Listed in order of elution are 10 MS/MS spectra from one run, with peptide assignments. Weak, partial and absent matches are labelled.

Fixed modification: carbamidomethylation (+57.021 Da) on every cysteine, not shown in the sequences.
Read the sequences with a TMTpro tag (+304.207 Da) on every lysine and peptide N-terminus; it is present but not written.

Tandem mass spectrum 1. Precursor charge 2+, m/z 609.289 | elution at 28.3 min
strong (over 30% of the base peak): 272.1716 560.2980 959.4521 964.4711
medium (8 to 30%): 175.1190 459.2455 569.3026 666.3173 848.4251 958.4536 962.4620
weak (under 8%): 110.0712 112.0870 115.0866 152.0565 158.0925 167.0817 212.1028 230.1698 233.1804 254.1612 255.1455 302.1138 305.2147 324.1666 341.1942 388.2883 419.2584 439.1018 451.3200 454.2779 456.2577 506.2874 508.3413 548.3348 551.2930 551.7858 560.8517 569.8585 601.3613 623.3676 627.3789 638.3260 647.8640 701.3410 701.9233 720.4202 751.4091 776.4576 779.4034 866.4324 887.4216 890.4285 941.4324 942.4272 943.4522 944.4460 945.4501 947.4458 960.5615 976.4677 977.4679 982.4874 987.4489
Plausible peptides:
  NSCLS[Phospho]PR	near certain, 99%
Mods: phosphorylation on S5
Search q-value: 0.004
Organism: Homo sapiens
Peptide ends: one end was not made by the enzyme
Stretches of unproven order: none
Matched peaks: 175.1190 -> y1 +R, 272.1716 -> y2 +P, 419.2584 -> b1 +N, 506.2874 -> b2 +S, 666.3173 -> b3 +C, 779.4034 -> b4 +L, 158.0925 -> y1-NH3, 254.1612 -> y2-H2O, 255.1455 -> y2-NH3, 341.1942 -> y3-H3PO4, 454.2779 -> y4-H3PO4, 701.3410 -> y6-H3PO4, 848.4251 -> b5-H3PO4, 638.3260 -> a3, 751.4091 -> a4, 560.2980 -> precursor-H3PO4^2, 112.0870 -> R-NH3 immonium, 305.2147 -> intact tag

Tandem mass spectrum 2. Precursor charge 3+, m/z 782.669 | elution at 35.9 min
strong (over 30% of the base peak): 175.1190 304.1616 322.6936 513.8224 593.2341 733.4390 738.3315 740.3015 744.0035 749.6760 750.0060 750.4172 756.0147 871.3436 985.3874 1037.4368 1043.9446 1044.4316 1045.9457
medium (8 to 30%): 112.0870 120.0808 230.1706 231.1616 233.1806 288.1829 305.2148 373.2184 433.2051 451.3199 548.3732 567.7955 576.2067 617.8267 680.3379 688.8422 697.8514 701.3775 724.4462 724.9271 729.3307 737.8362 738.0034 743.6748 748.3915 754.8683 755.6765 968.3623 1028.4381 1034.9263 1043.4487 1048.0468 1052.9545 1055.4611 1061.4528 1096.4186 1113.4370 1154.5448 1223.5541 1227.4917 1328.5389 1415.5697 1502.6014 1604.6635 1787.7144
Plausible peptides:
  RNS[Phospho]TSSTNQNMFCEER as its M+1 isotope	near certain, 98%
Mods: phosphorylation on S3
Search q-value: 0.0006
Organism: Homo sapiens
Stretches of unproven order: S3-T4
Matched peaks: 175.1190 -> y1 +R, 304.1616 -> y2 +E, 433.2051 -> y3 +E, 593.2341 -> y4 +C, 740.3015 -> y5 +F, 871.3436 -> y6 +M, 985.3874 -> y7 +N, 1113.4370 -> y8 +Q, 1227.4917 -> y9 +N, 1328.5389 -> y10 +T, 1415.5697 -> y11 +S, 1502.6014 -> y12 +S, 231.1616 -> b1^2 +R, 288.1829 -> b2^2 +N, 737.8362 -> b10^2, 576.2067 -> y4-NH3, 968.3623 -> y7-NH3, 1096.4186 -> y8-NH3, 322.6936 -> b3-H3PO4^2, 373.2184 -> b4-H3PO4^2, 567.7955 -> b8-H3PO4^2, 688.8422 -> b10-H3PO4^2, 749.6760 -> precursor-H3PO4^3, 112.0870 -> R-NH3 immonium, 120.0808 -> F immonium, 305.2148 -> intact tag, 738.3315 -> b10^2 isotope, 750.0060 -> precursor-H3PO4^3 isotope

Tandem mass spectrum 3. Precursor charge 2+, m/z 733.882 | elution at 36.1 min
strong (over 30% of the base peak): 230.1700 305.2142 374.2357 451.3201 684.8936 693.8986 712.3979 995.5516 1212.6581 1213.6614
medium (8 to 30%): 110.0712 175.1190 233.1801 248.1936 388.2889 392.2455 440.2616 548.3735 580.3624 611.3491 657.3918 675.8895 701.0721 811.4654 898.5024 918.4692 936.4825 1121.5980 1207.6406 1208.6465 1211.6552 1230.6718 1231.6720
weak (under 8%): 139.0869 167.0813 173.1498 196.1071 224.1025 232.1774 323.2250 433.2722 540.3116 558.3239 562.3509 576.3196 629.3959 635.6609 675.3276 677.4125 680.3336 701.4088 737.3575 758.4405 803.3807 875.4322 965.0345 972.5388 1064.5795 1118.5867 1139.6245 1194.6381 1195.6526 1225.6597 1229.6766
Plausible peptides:
  S[Phospho]PSVTCK	near certain, 99%
Mods: phosphorylation on S1
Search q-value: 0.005
Organism: Homo sapiens
Peptide ends: one end was not made by the enzyme
Stretches of unproven order: none
Matched peaks: 451.3201 -> y1 +K, 611.3491 -> y2 +C, 712.3979 -> y3 +T, 811.4654 -> y4 +V, 898.5024 -> y5 +S, 995.5516 -> y6 +P, 558.3239 -> b3-H3PO4, 657.3918 -> b4-H3PO4, 737.3575 -> b4-H2O, 758.4405 -> b5-H3PO4, 918.4692 -> b6-H3PO4, 684.8936 -> precursor-H3PO4^2, 305.2142 -> intact tag

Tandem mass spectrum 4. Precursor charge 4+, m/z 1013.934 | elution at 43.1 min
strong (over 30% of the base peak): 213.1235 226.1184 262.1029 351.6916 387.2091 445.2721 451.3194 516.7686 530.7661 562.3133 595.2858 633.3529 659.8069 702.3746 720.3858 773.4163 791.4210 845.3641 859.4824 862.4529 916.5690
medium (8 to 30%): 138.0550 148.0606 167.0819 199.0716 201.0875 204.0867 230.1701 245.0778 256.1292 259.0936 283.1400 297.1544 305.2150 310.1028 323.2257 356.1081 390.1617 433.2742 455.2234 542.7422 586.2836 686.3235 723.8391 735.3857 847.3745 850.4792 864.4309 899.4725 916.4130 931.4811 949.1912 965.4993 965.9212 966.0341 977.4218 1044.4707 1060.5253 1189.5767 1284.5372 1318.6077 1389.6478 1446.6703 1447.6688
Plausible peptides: unknown

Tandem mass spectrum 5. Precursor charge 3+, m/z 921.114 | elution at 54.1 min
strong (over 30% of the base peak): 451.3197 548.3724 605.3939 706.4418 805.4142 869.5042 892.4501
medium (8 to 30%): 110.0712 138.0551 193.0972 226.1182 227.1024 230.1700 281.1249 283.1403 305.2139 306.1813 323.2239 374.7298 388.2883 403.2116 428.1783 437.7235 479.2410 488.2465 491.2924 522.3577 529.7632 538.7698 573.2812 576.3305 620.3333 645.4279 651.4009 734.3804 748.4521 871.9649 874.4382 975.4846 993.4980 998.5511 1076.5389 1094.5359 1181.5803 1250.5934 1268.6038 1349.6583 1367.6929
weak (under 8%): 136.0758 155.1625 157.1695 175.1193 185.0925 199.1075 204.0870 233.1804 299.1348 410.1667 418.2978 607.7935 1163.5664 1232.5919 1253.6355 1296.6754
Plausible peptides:
  WENASTTSSVAS[Phospho]GTEYTGPK	likely, 65%
  WENASTTSSVASGT[Phospho]EYTGPK	long shot, 30%
The site of the modification is ambiguous.
Organism: Homo sapiens
Matched peaks, assuming the first: 451.3197 -> y1 +K, 548.3724 -> y2 +P, 605.3939 -> y3 +G, 706.4418 -> y4 +T, 869.5042 -> y5 +Y, 998.5511 -> y6 +E, 491.2924 -> b1 +W, 620.3333 -> b2 +E, 734.3804 -> b3 +N, 805.4142 -> b4 +A, 892.4501 -> b5 +S, 993.4980 -> b6 +T, 1094.5359 -> b7 +T, 1181.5803 -> b8 +S, 1268.6038 -> b9 +S, 1367.6929 -> b10 +V, 1296.6754 -> y10-H3PO4, 874.4382 -> b5-H2O, 975.4846 -> b6-H2O, 1076.5389 -> b7-H2O, 1163.5664 -> b8-H2O, 1250.5934 -> b9-H2O, 1349.6583 -> b10-H2O, 136.0758 -> Y immonium, 305.2139 -> intact tag

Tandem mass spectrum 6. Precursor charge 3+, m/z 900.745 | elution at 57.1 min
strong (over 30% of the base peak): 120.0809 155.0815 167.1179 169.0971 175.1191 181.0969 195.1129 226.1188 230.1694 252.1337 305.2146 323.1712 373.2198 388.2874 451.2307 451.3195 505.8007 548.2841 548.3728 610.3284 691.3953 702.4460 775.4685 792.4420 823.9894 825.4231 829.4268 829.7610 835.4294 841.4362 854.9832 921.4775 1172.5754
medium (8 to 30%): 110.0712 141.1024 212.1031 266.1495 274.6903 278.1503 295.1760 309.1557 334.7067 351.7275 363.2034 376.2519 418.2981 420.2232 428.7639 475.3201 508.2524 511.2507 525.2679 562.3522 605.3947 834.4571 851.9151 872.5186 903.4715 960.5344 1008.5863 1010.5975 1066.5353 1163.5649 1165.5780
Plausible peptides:
  LEESASFESLS[Phospho]PSSRPAS[Phospho]PTR as its M+1 isotope	long shot, 20%
  LEESASFES[Phospho]LSPSSRPAS[Phospho]PTR as its M+1 isotope	long shot, 10%
  LEESASFESLSPSS[Phospho]RPAS[Phospho]PTR as its M+1 isotope	long shot, 10%
  LEESASFESLSPS[Phospho]SRPAS[Phospho]PTR as its M+1 isotope	long shot, 10%
The site of the modification is ambiguous.
Matched peaks, assuming the first: 175.1191 -> y1 +R, 373.2198 -> y3 +PT, 418.2981 -> b1 +L, 834.4571 -> b5, 921.4775 -> b6 +S, 610.3284 -> y6-H3PO4, 903.4715 -> b6-H2O, 120.0809 -> F immonium, 305.2146 -> intact tag

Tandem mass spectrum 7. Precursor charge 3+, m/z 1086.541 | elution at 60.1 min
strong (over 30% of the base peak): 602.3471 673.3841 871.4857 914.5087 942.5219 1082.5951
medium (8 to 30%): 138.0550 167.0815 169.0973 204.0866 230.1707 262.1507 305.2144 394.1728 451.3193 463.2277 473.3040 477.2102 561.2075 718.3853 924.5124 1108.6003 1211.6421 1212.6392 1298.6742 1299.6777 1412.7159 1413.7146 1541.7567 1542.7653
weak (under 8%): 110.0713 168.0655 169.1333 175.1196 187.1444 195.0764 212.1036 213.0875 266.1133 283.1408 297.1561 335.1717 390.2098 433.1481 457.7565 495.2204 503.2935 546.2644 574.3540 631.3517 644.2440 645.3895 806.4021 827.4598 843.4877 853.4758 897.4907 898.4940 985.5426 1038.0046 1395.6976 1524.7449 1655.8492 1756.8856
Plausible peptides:
  PAEAPTAPS[Phospho]PAQTLENSEPAPVSQLQSR	very likely, 95%
Mods: phosphorylation on S9
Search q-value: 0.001
Organism: Homo sapiens
Stretches of unproven order: P1-A2, P5-T6, P8-L14, P21-V22
Matched peaks: 175.1196 -> y1 +R, 262.1507 -> y2 +S, 390.2098 -> y3 +Q, 503.2935 -> y4 +L, 631.3517 -> y5 +Q, 718.3853 -> y6 +S, 914.5087 -> y8 +PV, 457.7565 -> y8^2, 985.5426 -> y9 +A, 1082.5951 -> y10 +P, 1211.6421 -> y11 +E, 1298.6742 -> y12 +S, 1412.7159 -> y13 +N, 1541.7567 -> y14 +E, 473.3040 -> b2 +PA, 602.3471 -> b3 +E, 673.3841 -> b4 +A, 871.4857 -> b6 +PT, 942.5219 -> b7 +A, 1395.6976 -> y13-NH3, 853.4758 -> b6-H2O, 924.5124 -> b7-H2O, 1108.6003 -> b9-H3PO4, 574.3540 -> a3, 645.3895 -> a4, 843.4877 -> a6, 169.0973 -> AP internal, 297.1561 -> PAQ internal, 433.1481 -> APS[Phospho]P internal, 561.2075 -> PS[Phospho]PAQ internal, 305.2144 -> intact tag, 1212.6392 -> y11 isotope, 1299.6777 -> y12 isotope, 1413.7146 -> y13 isotope, 1542.7653 -> y14 isotope

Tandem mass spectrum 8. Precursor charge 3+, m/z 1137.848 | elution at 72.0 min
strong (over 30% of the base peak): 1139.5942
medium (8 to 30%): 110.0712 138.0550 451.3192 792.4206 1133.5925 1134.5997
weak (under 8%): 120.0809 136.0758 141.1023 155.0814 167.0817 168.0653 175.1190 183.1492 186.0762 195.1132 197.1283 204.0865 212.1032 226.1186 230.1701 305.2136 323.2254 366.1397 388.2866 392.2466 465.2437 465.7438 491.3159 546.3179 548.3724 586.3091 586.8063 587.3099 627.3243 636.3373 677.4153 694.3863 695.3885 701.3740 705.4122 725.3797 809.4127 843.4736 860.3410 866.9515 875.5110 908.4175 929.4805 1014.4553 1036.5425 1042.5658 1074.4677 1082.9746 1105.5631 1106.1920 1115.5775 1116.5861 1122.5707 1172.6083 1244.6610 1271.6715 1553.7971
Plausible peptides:
  SVWDHIEVS[Phospho]DDEDETHPNIDTASLFR	toss-up, 50%
  SVWDHIEVSDDEDET[Phospho]HPNIDTASLFR	toss-up, 40%
The site of the modification is ambiguous.
Organism: Homo sapiens
Matched peaks, assuming the first: 175.1190 -> y1 +R, 694.3863 -> y6, 809.4127 -> y7 +D, 1036.5425 -> y9 +NI, 1133.5925 -> y10 +P, 392.2466 -> b1 +S, 491.3159 -> b2 +V, 792.4206 -> b4 +WD, 929.4805 -> b5 +H, 465.2437 -> b5^2, 1042.5658 -> b6 +I, 586.3091 -> b7^2 +E, 1115.5775 -> y10-H2O, 110.0712 -> H immonium, 120.0809 -> F immonium, 305.2136 -> intact tag, 1116.5861 -> y10-H2O isotope

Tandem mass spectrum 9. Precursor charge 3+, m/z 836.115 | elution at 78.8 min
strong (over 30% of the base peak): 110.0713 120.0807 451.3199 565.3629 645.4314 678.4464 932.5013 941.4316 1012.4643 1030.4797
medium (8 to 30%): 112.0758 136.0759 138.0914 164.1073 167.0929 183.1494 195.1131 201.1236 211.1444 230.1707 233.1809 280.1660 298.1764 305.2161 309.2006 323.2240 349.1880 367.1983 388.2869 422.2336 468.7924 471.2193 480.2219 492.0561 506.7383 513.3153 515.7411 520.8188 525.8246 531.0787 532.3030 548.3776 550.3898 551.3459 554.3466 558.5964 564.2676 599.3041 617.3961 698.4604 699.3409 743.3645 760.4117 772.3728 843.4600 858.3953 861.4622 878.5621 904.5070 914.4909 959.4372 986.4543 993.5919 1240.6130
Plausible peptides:
  GS[Phospho]TIDTAPLSSVDSLINK	likely, 65%
  GST[Phospho]IDTAPLSSVDSLINK	long shot, 35%
The site of the modification is ambiguous.
Organism: Homo sapiens
Matched peaks, assuming the first: 451.3199 -> y1 +K, 565.3629 -> y2 +N, 678.4464 -> y3 +I, 878.5621 -> y5 +SL, 993.5919 -> y6 +D, 743.3645 -> b4, 858.3953 -> b5 +D, 959.4372 -> b6 +T, 1030.4797 -> b7 +A, 1240.6130 -> b9 +PL, 532.3030 -> b3-H3PO4, 760.4117 -> b5-H3PO4, 861.4622 -> b6-H3PO4, 941.4316 -> b6-H2O, 932.5013 -> b7-H3PO4, 1012.4643 -> b7-H2O, 183.1494 -> PL-CO internal, 201.1236 -> LS internal, 211.1444 -> PL internal, 280.1660 -> PLS-H2O internal, 298.1764 -> PLS internal, 599.3041 -> PLSSVD internal, 305.2161 -> intact tag

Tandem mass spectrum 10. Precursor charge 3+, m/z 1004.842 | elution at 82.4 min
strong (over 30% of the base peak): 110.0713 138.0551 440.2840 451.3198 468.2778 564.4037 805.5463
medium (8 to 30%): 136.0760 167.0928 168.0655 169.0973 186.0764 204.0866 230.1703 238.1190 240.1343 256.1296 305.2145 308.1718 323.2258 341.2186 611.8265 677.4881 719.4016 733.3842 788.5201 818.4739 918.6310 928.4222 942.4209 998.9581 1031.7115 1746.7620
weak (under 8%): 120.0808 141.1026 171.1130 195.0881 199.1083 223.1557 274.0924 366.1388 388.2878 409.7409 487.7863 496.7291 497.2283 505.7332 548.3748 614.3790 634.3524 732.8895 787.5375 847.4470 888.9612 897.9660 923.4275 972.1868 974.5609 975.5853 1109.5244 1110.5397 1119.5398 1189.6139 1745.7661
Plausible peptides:
  YPS[Phospho]CESVTDEYAGHLIQILK as its M+1 isotope	very likely, 95%
Mods: phosphorylation on S3
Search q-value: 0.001
Organism: Homo sapiens
Stretches of unproven order: P2-H14
Matched peaks: 451.3198 -> y1 +K, 564.4037 -> y2 +L, 677.4881 -> y3 +I, 805.5463 -> y4 +Q, 918.6310 -> y5 +I, 1031.7115 -> y6 +L, 468.2778 -> b1 +Y, 787.5375 -> y4-H2O, 788.5201 -> y4-NH3, 634.3524 -> b3-H3PO4, 923.4275 -> b5-H3PO4, 1109.5244 -> b7-H3PO4, 1745.7661 -> b13-H3PO4, 440.2840 -> a1, 167.0928 -> GH-CO internal, 195.0881 -> GH internal, 308.1718 -> GHL internal, 110.0713 -> H immonium, 136.0760 -> Y immonium, 305.2145 -> intact tag, 1746.7620 -> b13-H3PO4 isotope

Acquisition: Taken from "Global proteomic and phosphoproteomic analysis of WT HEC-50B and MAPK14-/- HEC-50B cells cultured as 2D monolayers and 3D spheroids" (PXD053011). Sample source (organism): Homo sapiens. Experimental condition: strain: HEC-50B; material: cells; time: 12 days culture; extract: phosphopeptides (Fe-NTA enrichment); mixed conditions: wild type and MAPK14 knockout, 2D monolayer and 3D spheroid; fraction: 1. Proteolysis: trypsin. MS instrument: Orbitrap Exploris 480 | fragmentation: HCD.